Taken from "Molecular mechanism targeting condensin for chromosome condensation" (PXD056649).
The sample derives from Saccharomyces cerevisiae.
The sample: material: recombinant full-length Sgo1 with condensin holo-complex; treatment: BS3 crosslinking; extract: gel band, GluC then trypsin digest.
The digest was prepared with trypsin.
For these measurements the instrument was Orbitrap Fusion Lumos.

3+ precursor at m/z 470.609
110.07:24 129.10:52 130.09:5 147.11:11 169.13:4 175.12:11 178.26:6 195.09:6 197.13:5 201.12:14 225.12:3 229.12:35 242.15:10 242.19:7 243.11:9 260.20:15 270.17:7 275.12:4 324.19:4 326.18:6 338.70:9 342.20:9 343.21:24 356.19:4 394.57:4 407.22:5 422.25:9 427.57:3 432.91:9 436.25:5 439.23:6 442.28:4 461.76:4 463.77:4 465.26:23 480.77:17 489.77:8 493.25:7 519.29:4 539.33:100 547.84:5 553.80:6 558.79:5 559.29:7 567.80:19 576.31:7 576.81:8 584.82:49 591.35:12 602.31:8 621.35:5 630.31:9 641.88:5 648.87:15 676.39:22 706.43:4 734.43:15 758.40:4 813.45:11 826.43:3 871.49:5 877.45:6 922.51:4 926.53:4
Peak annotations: {"y1 +R": 175.12, "y3 +PA": 343.21, "y4 +V": 442.28, "y5 +P": 539.33, "y5++": 270.17, "y6 +H": 676.39, "y6++": 338.70, "y7 +H": 813.45, "y7++": 407.22, "y8 +L": 926.53, "y8++": 463.77, "y10++ +NQ": 584.82, "y11++ +K": 648.87, "y11+++": 432.91, "b2 +LK": 242.19, "b6": 734.43, "b7 +H": 871.49, "b7++": 436.25, "y3-NH3": 326.18, "y9-NH3++": 519.29, "y10-NH3++": 576.31, "a6": 706.43, "int PV-CO": 169.13, "int PV": 197.13, "int QL": 242.15, "int NQ": 243.11, "int HH": 275.12, "int NQL": 356.19, "int NQLH": 493.25, "H immonium": 110.07, "y10-NH3++ isotope": 576.81}
Rank 1: LKNQLHHPVPAR [99%]
Molecular formula: C63H104N22O15
Bonds covered: 9 of 11
Species: Saccharomyces cerevisiae
Observed mass: 1408.805 Da
Residues the ladder does not order: N3-Q4, P10-A11